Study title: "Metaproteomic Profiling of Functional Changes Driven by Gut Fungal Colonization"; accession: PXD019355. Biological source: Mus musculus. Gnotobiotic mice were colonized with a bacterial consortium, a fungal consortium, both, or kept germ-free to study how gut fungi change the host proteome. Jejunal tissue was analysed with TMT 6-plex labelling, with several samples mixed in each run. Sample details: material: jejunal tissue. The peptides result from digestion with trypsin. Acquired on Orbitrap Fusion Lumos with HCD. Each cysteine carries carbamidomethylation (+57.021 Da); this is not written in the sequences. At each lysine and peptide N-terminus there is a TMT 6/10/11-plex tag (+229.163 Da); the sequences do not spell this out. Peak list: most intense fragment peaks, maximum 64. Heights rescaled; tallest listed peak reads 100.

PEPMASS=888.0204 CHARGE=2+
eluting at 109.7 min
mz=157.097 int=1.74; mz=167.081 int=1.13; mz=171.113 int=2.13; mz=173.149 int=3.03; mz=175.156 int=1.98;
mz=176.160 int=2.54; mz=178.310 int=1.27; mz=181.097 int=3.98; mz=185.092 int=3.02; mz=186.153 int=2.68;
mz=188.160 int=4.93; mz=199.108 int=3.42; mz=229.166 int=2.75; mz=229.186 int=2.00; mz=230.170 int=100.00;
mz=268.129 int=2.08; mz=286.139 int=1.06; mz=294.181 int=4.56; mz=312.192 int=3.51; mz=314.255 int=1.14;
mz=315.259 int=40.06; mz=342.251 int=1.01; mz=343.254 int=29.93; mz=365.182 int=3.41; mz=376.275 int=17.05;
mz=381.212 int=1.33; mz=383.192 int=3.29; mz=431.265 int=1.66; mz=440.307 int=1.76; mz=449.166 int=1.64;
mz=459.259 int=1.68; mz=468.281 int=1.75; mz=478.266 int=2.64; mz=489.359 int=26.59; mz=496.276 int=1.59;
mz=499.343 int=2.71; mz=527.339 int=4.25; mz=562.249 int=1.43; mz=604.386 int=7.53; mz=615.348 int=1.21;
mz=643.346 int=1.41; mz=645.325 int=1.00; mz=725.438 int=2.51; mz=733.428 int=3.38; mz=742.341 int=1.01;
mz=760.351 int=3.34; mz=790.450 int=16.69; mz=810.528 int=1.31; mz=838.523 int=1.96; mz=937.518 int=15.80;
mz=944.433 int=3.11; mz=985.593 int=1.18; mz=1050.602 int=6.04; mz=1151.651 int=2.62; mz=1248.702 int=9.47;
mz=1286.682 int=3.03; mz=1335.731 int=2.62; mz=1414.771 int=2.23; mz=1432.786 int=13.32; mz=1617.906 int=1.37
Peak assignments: 376.275 y1; 489.359 y2; 604.386 y3; 733.428 y4; 790.450 y5; 937.518 y6; 1050.602 y7; 1151.651 y8; 1248.702 y9; 1335.731 y10; 1432.786 y11; 343.254 b1; 440.307 b2; 527.339 b3; 725.438 b5; 838.523 b6; 985.593 b7; 1286.682 b10; 1414.771 y11-H2O; 315.259 a1; 499.343 a3; 810.528 a6; 157.097 int(PS-CO); 167.081 int(PS-H2O); 171.113 int(PT-CO); 181.097 int(PT-H2O); 185.092 int(PS); 199.108 int(PT); 268.129 int(SPT-H2O); 286.139 int(SPT); 294.181 int(PTL-H2O); 312.192 int(PTL); 383.192 int(PSPT); 449.166 int(FGED); 459.259 int(PTLF); 496.276 int(PSPTL); 643.346 int(PSPTLF); 645.325 int(PTLFGE); 230.170 intact tag
Candidates, best first:
1. IPSPTLFGEDIK [99%]
PTMs: only the fixed ones; Calculated monoisotopic mass: 1774.0282 Da; Error: -1.1 ppm; Share of listed intensity explained: 88%; Protein: Sucrase-isomaltase, intestinal (Sis, F8VQM5); Position in protein: 123-134; Residues whose order the peaks leave open: none